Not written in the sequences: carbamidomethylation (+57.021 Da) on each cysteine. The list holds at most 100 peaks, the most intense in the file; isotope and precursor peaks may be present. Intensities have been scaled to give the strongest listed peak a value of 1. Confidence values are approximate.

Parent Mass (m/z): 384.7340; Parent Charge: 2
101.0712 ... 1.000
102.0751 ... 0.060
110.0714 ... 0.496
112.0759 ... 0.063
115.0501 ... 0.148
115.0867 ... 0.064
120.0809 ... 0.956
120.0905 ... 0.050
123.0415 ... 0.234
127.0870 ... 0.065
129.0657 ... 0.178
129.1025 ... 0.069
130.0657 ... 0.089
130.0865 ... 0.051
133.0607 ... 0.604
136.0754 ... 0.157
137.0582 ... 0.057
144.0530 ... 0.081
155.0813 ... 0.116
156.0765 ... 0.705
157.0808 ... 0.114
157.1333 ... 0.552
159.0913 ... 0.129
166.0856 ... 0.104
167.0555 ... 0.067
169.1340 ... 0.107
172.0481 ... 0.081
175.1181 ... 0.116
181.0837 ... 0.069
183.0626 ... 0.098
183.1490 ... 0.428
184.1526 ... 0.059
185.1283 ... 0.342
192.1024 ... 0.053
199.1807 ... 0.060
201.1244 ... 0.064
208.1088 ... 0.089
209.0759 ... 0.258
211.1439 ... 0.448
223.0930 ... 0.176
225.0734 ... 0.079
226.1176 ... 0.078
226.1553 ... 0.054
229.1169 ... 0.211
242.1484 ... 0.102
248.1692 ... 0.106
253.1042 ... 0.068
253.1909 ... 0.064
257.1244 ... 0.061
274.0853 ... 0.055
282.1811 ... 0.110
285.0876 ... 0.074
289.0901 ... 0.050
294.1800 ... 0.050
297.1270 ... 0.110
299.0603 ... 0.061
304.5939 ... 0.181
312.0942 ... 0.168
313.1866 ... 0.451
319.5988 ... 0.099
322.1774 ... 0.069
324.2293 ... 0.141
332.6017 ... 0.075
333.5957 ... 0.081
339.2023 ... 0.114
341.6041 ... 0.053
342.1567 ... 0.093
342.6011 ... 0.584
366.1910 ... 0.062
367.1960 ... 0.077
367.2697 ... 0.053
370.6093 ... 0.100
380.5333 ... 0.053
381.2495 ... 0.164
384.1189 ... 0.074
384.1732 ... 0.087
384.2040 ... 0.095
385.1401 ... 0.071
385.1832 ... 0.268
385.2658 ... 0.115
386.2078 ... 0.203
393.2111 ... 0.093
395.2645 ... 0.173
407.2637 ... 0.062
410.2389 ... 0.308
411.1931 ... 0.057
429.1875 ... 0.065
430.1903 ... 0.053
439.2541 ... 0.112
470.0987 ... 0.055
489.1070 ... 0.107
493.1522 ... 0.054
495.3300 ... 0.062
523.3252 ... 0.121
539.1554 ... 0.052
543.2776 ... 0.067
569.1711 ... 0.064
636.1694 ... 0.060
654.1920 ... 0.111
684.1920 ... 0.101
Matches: {"ALQPLLN": 0.95}
Mods: none
Chemical formula: C35H61N9O10
Explained intensity: 27%
Cleavages seen: 5 of 6
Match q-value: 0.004
Specificity: one end was not made by the enzyme
Annotated peaks: 101.07 immonium Q | 102.08 immonium Q isotope | 115.05 y(1)-18 | 133.06 y(1) | 157.13 a(2) | 185.13 b(2) | 229.12 y(2)-17 | 313.19 b(3) | 393.21 b(4)-17 | 410.24 b(4) | 439.25 y(4)-17 | 495.33 a(5) | 523.33 b(5)

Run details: organism=Arabidopsis thaliana. The sample: material: immunoprecipitated protein; extract: immunoprecipitation, tryptic digest. The sample was digested using trypsin. Acquired on Q Exactive HF with HCD.